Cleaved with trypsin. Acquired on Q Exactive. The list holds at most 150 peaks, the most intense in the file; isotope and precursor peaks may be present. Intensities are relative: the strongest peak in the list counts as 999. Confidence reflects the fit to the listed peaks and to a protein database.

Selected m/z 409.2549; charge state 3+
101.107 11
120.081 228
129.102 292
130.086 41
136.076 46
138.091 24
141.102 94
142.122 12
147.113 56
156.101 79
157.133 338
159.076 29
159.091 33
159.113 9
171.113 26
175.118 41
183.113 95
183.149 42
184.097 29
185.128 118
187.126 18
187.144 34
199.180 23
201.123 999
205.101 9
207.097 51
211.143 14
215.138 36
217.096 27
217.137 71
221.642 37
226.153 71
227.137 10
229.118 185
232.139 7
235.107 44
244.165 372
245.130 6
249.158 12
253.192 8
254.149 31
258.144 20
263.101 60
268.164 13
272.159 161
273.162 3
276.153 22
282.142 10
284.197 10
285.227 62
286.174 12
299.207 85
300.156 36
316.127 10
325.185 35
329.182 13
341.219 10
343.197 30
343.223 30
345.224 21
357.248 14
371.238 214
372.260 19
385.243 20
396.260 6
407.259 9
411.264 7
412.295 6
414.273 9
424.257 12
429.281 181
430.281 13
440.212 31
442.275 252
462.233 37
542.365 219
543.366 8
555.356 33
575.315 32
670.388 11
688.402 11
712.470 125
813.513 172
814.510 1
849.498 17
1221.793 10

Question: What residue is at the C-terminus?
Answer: Lysine, i.e. K.

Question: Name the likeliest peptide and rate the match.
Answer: DLAITGIIGKPK
Match probability: 0.99

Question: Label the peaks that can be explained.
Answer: 201.123 [a2]; 244.165 [y2]; 157.133 [int(LA-CO)]; 129.102 [y1-H2O]; 542.365 [y5]; 229.118 [b2]; 429.281 [y4]; 813.513 [y8]; 272.159 [a3]; 712.470 [y7]; 185.128 [int(LA)]; 299.207 [int(IGK)]; 226.153 [y2-H2O]; 147.113 [y1]; 130.086 [y1-NH3]; 300.156 [b3]; 215.138 [int(IT)]; 187.144 [int(IT-CO)]; 343.197 [int(AITG)]; 159.076 [int(TG)]; 171.113 [int(GI)]; 385.243 [int(ITGI)]; 372.260 [y3]; 268.164 [int(AIT-H2O)]; 430.281 [y4 isotope]; 286.174 [int(AIT)]; 101.107 [immonium K]; 341.219 [int(GIIG)]; 227.137 [y2-NH3]; 282.142 [b3-H2O]; 284.197 [int(GII)]; 407.259 [y8++]; 543.366 [y5 isotope]; 396.260 [int(IGKP)]; 273.162 [a3 isotope]; 814.510 [y8 isotope]

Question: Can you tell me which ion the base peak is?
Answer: The signal at m/z 201.123 corresponds to a2, namely the first 2 residues (DL), charge 1+, minus CO.

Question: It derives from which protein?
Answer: Redox-sensing transcriptional repressor Rex (rex, A0AAE6ISE7, Treponema phagedenis), residues 52 to 63 (shared; other genes: 1).

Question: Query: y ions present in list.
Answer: y1, y2, y3, y4, y5, y7 and y8.